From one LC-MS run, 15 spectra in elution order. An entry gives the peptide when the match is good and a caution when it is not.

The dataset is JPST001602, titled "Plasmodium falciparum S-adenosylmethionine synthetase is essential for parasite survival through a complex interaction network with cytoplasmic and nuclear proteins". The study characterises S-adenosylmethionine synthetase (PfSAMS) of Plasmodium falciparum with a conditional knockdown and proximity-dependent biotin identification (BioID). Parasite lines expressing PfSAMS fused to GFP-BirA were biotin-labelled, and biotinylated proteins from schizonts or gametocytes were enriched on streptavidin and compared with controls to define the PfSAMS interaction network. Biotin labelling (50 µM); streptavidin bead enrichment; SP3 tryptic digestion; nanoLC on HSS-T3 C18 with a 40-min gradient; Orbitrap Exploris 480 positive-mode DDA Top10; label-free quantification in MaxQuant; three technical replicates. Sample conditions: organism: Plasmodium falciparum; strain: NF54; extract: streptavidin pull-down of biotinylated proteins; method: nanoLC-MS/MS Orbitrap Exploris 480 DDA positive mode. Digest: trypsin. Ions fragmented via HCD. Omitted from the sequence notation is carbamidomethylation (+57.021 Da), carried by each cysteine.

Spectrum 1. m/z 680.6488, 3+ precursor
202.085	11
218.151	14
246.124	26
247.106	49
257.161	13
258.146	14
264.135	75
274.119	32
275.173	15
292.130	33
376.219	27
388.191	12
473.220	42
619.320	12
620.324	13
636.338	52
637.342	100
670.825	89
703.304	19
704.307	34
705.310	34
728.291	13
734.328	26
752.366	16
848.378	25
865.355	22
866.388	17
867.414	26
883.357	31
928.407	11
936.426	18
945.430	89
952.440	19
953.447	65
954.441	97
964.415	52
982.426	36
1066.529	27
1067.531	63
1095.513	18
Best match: NNVTHDDSVLPNGNETDAK, probability 0.90
Ion assignments: 218.151 (y2+) | 473.220 (y9++) | 734.328 (y7+) | 848.378 (y8+) | 865.355 (b8-H2O+) | 883.357 (b8+) | 928.407 (y9-NH3+) | 945.430 (y9+) | 954.441 (y18-H2O++) | 964.415 (b9-H2O+) | 982.426 (b9+) | 1095.513 (b10+)

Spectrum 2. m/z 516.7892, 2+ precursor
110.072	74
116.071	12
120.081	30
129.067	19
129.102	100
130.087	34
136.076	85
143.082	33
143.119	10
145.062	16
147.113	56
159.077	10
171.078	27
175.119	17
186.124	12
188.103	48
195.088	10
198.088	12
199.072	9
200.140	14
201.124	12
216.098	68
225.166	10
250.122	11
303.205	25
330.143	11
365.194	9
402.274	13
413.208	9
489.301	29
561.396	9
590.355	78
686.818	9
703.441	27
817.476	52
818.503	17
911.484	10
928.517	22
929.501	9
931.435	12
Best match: NTNITSVGVK, probability 0.99
Ion assignments: 129.102 (y1-H2O+) | 130.087 (y1-NH3+) | 147.113 (y1+) | 188.103 (a2+) | 198.088 (b2-H2O+) | 199.072 (b2-NH3+) | 216.098 (b2+) | 303.205 (y3+) | 330.143 (b3+) | 402.274 (y4+) | 489.301 (y5+) | 590.355 (y6+) | 703.441 (y7+) | 817.476 (y8+)

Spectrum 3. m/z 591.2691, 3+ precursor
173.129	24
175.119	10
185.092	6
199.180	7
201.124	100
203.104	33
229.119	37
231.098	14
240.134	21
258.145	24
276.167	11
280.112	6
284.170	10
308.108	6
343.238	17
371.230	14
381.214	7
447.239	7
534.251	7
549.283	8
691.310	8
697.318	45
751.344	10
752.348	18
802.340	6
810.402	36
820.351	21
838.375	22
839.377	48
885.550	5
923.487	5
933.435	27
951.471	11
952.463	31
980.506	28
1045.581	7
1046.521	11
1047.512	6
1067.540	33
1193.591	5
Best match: TESTCFIIEEDYHK, probability 0.99
Ion assignments: 203.104 (a2+) | 231.098 (b2+) | 284.170 (y2+) | 447.239 (y3+) | 691.310 (y5+) | 802.340 (y6-H2O+) | 820.351 (y6+) | 839.377 (b7+) | 933.435 (y7+) | 952.463 (b8+) | 1046.521 (y8+) | 1193.591 (y9+)

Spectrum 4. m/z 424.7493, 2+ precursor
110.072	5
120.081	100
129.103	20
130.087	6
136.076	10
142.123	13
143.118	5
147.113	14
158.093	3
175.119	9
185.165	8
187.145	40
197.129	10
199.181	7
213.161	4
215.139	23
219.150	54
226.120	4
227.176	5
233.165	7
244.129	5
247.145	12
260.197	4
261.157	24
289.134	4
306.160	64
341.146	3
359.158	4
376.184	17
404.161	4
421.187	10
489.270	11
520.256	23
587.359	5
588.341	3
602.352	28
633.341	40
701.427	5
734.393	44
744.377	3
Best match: FVLIDNK, probability 0.99
Ion assignments: 120.081 (imm(F)) | 129.103 (y1-H2O+) | 130.087 (y1-NH3+) | 147.113 (y1+) | 185.165 (int(VL-CO)) | 199.181 (int(LI-CO)) | 213.161 (int(VL)) | 219.150 (a2+) | 227.176 (int(LI)) | 244.129 (y2-NH3+) | 247.145 (b2+) | 261.157 (y2+) | 359.158 (y3-NH3+) | 376.184 (y3+) | 489.270 (y4+) | 588.341 (b5+) | 602.352 (y5+) | 701.427 (y6+)
Probably mixed in: ITIVDMR/2 at m/z 424.24, with 175.119 (y1+) | 215.139 (b2+) | 306.160 (y2+) | 421.187 (y3+) | 520.256 (y4+) | 633.341 (y5+) | 734.393 (y6+)

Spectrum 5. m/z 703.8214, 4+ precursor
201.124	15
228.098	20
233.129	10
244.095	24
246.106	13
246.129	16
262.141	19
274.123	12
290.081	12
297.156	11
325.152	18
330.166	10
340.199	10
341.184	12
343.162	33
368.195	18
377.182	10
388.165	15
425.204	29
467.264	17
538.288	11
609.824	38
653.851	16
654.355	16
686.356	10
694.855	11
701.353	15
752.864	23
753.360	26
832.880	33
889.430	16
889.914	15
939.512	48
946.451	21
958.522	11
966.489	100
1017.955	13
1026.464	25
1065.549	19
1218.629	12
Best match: SASLECICNLCSQSHVHQYIYDK, probability 0.99
Ion assignments: 228.098 (b3-H2O+) | 246.106 (b3+) | 262.141 (y2+) | 330.166 (int(SLE)) | 341.184 (b4-H2O+) | 388.165 (int(ICN)) | 425.204 (y3+) | 538.288 (y4+) | 701.353 (y5+) | 752.864 (y12++) | 753.360 (y12++ isotope) | 832.880 (y13++) | 889.430 (y14++) | 946.451 (y15++) | 1017.955 (y16-NH3++) | 1026.464 (y16++) | 1065.549 (y8+)

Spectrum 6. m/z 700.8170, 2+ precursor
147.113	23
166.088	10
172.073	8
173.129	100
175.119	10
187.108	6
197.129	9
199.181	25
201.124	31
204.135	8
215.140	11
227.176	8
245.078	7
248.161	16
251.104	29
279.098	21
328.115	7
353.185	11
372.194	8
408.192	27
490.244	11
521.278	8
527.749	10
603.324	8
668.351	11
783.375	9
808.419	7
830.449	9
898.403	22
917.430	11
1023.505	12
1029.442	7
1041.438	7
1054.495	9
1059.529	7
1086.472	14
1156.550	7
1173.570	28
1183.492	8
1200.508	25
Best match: SINGMDDFICTK, probability 0.99
Ion assignments: 147.113 (y1+) | 172.073 (int(NG)) | 173.129 (a2+) | 201.124 (b2+) | 248.161 (y2+) | 408.192 (y3+) | 521.278 (y4+) | 668.351 (y5+) | 783.375 (y6+) | 898.403 (y7+) | 1029.442 (y8+) | 1086.472 (y9+) | 1183.492 (y10-NH3+) | 1200.508 (y10+)

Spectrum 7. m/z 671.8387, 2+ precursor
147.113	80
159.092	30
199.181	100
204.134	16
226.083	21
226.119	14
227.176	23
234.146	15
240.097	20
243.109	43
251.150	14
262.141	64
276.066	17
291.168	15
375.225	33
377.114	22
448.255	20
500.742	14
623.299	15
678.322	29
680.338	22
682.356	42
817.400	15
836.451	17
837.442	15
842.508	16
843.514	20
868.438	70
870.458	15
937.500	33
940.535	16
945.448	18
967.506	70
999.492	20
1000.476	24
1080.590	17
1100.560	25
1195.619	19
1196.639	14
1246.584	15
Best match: NQYTFDLNLSK, probability 0.99
Ion assignments: 147.113 (y1+) | 226.083 (b2-NH3+) | 234.146 (y2+) | 243.109 (b2+) | 836.451 (y7+) | 937.500 (y8+) | 1100.560 (y9+)

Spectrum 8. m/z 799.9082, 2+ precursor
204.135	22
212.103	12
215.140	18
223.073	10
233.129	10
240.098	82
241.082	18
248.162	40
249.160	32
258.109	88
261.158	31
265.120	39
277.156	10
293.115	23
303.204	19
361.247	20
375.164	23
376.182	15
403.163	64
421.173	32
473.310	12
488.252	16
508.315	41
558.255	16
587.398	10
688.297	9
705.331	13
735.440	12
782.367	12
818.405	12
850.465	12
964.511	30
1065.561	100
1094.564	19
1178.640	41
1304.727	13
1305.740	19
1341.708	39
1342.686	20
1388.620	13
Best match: EQYITNDNIFITK, probability 0.99
Ion assignments: 215.140 (int(IT)) | 240.098 (b2-H2O+) | 241.082 (b2-NH3+) | 248.162 (y2+) | 249.160 (int(YI-CO)) | 258.109 (b2+) | 277.156 (int(YI)) | 361.247 (y3+) | 403.163 (b3-H2O+) | 421.173 (b3+) | 508.315 (y4+) | 735.440 (y6+) | 850.465 (y7+) | 964.511 (y8+) | 1065.561 (y9+) | 1178.640 (y10+) | 1341.708 (y11+)

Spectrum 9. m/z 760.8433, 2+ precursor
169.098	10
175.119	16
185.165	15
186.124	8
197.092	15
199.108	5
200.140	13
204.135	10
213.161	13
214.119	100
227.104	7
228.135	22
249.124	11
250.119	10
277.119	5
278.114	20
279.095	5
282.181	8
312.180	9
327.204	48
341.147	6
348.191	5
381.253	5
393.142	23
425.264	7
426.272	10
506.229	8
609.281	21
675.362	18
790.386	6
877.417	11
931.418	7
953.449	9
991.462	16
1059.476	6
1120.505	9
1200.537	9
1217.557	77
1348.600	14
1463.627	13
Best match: EFYQCDFDIVGK, probability 0.90
Ion assignments: 186.124 (y2-H2O+) | 204.135 (y2+) | 249.124 (a2+) | 277.119 (b2+) | 953.449 (y8+)
Probably mixed in: VNIVINYDMPENSDSYLHR/3 at m/z 760.37, with 175.119 (y1+) | 214.119 (b2+) | 312.180 (y2+) | 327.204 (b3+) | 425.264 (y3+) | 426.272 (b4+) | 790.386 (y6+) | 877.417 (y7+) | 991.462 (y8+) | 1120.505 (y9+) | 1217.557 (y10+) | 1348.600 (y11+) | 1463.627 (y12+)

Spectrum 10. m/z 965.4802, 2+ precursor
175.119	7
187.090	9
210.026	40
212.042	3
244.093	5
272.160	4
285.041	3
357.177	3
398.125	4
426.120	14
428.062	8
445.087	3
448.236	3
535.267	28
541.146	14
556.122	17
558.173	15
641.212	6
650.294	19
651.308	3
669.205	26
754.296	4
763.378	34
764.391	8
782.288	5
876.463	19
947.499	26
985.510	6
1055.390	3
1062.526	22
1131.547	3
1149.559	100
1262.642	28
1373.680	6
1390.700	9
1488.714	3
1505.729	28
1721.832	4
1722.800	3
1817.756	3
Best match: TGILWQMDPANINNNTK, probability 0.60
Ion assignments: 272.160 (b3+) | 985.510 (y9+)

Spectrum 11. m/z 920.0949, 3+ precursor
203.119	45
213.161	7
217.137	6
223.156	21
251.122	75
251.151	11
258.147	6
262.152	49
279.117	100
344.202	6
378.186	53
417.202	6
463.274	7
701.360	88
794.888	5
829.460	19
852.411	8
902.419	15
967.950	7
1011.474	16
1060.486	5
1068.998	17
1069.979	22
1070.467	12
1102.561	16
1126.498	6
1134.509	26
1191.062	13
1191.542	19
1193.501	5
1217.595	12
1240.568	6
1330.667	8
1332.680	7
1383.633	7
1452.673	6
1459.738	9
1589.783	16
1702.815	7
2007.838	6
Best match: FMVIMDSMTNEELDCIKPLNDSR, probability 0.99
Ion assignments: 213.161 (int(VI)) | 251.122 (a2+) | 262.152 (y2+) | 279.117 (b2+) | 344.202 (int(MVI)) | 378.186 (b3+) | 701.360 (y6+) | 794.888 (y13++) | 829.460 (y7+) | 902.419 (y15++) | 967.950 (y16++) | 1011.474 (y17++) | 1060.486 (y18-NH3++) | 1068.998 (y18++) | 1102.561 (y9+) | 1134.509 (b19++) | 1191.062 (y20++) | 1191.542 (b20++) | 1217.595 (y10+) | 1240.568 (y21++) | 1330.667 (y11+) | 1459.738 (y12+) | 1702.815 (y14+)

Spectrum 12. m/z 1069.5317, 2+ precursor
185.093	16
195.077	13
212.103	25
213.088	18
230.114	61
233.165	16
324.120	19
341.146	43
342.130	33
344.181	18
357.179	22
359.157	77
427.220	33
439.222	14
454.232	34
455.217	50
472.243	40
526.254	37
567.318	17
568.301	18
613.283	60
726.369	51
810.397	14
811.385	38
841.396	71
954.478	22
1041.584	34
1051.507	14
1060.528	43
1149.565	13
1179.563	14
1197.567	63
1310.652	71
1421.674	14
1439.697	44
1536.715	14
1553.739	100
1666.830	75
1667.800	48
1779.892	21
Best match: QTEILNELENIDLSSYEK, probability 0.99
Ion assignments: 212.103 (b2-H2O+) | 213.088 (b2-NH3+) | 230.114 (b2+) | 341.146 (b3-H2O+) | 342.130 (b3-NH3+) | 344.181 (int(TEI)) | 357.179 (int(LNE)) | 359.157 (b3+) | 439.222 (y3+) | 454.232 (b4-H2O+) | 455.217 (b4-NH3+) | 472.243 (b4+) | 526.254 (y4+) | 567.318 (b5-H2O+) | 568.301 (b5-NH3+) | 613.283 (y5+) | 726.369 (y6+) | 810.397 (b7-H2O+) | 811.385 (b7-NH3+) | 841.396 (y7+) | 954.478 (y8+) | 1051.507 (y9-NH3+) | 1060.528 (p-H2O++) | 1179.563 (y10-H2O+) | 1197.567 (y10+) | 1310.652 (y11+) | 1421.674 (y12-H2O+) | 1439.697 (y12+) | 1536.715 (y13-NH3+) | 1553.739 (y13+) | 1666.830 (y14+) | 1779.892 (y15+)

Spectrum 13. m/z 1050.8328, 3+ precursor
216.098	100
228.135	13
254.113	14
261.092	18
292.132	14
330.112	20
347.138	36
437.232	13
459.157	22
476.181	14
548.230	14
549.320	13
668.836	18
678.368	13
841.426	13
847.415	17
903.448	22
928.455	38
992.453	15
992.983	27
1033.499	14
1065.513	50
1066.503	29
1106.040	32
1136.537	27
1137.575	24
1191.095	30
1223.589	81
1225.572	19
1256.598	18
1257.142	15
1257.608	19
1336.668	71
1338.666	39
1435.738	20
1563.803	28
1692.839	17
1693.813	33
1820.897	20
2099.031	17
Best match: TNMEYMGIINYQEQVISAHSYELFNR, probability 0.99
Ion assignments: 216.098 (b2+) | 228.135 (int(IN)) | 261.092 (int(ME)) | 292.132 (int(YQ)) | 330.112 (b3-NH3+) | 347.138 (b3+) | 459.157 (b4-NH3+) | 476.181 (b4+) | 549.320 (y4+) | 668.836 (y11++) | 678.368 (y5+) | 841.426 (y6+) | 928.455 (y7+) | 1065.513 (y8+) | 1106.040 (y18++) | 1136.537 (y9+) | 1191.095 (y20++) | 1223.589 (y10+) | 1336.668 (y11+) | 1435.738 (y12+) | 1563.803 (y13+) | 1692.839 (y14+) | 1820.897 (y15+)

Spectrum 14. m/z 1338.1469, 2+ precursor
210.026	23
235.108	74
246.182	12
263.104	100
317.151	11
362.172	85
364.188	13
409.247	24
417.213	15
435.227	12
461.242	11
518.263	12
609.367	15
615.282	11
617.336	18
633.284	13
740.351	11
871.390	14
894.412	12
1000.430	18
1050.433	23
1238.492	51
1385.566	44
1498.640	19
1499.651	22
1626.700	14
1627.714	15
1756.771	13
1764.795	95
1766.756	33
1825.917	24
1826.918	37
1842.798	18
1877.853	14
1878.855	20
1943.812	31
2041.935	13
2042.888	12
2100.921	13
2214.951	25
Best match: AYVTSLYLPGYYNAVEMSFTEEK, probability 0.90
Ion assignments: 235.108 (b2+) | 364.188 (int(YVT)) | 417.213 (b4-H2O+) | 435.227 (b4+) | 617.336 (b6-H2O+) | 740.351 (y6+) | 871.390 (y7+) | 1000.430 (y8+) | 1764.795 (y15+) | 1877.853 (y16+) | 1878.855 (y16+ isotope)

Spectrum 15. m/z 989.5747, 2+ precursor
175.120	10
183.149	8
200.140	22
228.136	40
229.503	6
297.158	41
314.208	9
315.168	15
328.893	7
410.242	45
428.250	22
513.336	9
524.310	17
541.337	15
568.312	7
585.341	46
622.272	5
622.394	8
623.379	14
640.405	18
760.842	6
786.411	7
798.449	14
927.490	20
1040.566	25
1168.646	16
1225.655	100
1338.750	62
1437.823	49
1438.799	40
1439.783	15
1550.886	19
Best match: NLSLIVLGQIENVPEALR, probability 0.99
Ion assignments: 175.120 (y1+) | 200.140 (a2+) | 228.136 (b2+) | 297.158 (b3-H2O+) | 314.208 (int(LSL)) | 315.168 (b3+) | 410.242 (b4-H2O+) | 428.250 (b4+) | 524.310 (b5-NH3+) | 541.337 (b5+) | 568.312 (y5-NH3+) | 585.341 (y5+) | 622.394 (b6-H2O+) | 623.379 (b6-NH3+) | 640.405 (b6+) | 798.449 (y7+) | 927.490 (y8+) | 1040.566 (y9+) | 1168.646 (y10+) | 1225.655 (y11+) | 1338.750 (y12+) | 1437.823 (y13+) | 1550.886 (y14+)